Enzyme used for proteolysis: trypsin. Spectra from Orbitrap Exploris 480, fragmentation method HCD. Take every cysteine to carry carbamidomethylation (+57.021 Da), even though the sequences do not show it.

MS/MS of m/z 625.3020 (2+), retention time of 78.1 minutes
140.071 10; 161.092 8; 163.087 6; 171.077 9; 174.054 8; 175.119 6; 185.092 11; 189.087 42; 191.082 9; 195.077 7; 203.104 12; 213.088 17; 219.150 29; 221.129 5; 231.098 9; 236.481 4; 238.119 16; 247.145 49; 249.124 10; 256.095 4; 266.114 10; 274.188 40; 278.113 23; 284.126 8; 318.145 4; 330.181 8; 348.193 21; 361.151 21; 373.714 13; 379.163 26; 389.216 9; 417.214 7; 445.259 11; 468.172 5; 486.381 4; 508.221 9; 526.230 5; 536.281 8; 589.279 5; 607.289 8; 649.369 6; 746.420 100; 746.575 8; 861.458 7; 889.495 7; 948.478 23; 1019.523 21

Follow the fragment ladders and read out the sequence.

Neutral precursor mass: 1248.589 Da, from m/z 625.3020 at charge 2+.

The y ladder begins at 19.018 (water plus a proton) and is read from the C-terminus:
y1 175.119: +156.101 = R
y2 274.188: +99.069 = V
y3 389.216: +115.028 = D
y4 536.281: +147.065 = F
y5 649.369: +113.088 = L/I
y6 746.420: +97.051 = P
y7 861.458: +115.038 = D
y8 948.478: +87.020 = S
y9 1019.523: +71.045 = A
The whole peptide (MH+) lies 230.07 above the last y ion, matching a gap, perhaps D + D, or E + T

From these steps alone: [230.07]ASDPLFDVR. Any L could be I.

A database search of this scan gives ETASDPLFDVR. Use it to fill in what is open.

Gap 230.07 -> ET (230.090)
The peptide's calculated mass is 1248.599 Da.

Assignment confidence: 0.90
Matched peaks: y1 at 175.119, a2 at 203.104, b2-H2O at 213.088, b2 at 231.098, y2 at 274.188, b3-H2O at 284.126, y6²⁺ at 373.714, y3 at 389.216, y4 at 536.281, y5 at 649.369, y6 at 746.420, y7 at 861.458, y8 at 948.478, y9 at 1019.523